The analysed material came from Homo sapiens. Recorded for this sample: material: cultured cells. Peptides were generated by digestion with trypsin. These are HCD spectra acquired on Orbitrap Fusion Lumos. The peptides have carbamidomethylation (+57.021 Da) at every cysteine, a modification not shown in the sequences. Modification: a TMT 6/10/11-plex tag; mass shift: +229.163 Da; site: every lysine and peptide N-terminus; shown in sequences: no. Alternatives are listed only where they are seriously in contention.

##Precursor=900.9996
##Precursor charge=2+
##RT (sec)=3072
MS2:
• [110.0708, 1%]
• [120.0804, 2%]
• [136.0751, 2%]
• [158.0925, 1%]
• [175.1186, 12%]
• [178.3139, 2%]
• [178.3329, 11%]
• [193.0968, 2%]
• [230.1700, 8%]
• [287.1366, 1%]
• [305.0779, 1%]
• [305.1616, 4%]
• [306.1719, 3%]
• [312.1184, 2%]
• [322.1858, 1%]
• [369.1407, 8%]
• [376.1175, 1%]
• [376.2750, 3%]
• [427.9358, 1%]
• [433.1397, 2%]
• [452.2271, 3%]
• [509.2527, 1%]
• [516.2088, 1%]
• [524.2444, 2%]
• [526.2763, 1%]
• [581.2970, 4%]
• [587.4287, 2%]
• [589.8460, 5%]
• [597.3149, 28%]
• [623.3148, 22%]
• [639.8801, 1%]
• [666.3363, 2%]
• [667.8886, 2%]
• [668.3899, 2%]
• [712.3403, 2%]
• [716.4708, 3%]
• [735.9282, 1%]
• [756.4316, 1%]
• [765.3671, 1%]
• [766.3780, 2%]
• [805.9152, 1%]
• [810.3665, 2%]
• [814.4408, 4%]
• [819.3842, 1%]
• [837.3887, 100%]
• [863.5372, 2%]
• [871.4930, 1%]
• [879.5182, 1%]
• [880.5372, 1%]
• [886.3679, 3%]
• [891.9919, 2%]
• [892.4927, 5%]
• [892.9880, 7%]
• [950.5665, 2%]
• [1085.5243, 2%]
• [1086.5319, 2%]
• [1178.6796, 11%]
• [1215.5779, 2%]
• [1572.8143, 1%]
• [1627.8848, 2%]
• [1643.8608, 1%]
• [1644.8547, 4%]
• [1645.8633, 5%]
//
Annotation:
mz,ion
623.3148,y5
175.1186,y1
1178.6796,b6
230.1700,intact tag
892.9880,parent-NH3²⁺ iso1
589.8460,b6²⁺
892.4927,parent-NH3²⁺
716.4708,b2
1086.5319,y9 iso1
136.0751,immonium Y
668.3899,b8²⁺ iso1
1085.5243,y9
863.5372,b3
950.5665,b4
667.8886,b8²⁺
524.2444,y4
120.0804,immonium F
587.4287,b1
891.9919,parent-H2O²⁺
287.1366,y2-NH3
158.0925,y1-NH3
Candidates, best first:
- KEFSIDVGYER [0.99]
Mods: only the fixed ones; Molecular formula: C76[13C]8H131N17[15N]2O24; Matched intensity: 30%; Bonds covered: 8 of 10; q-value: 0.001; Taxon: Homo sapiens; Neutral mass: 1799.985 Da; Order not fixed by the main ion series: I5-D6, Y9-E10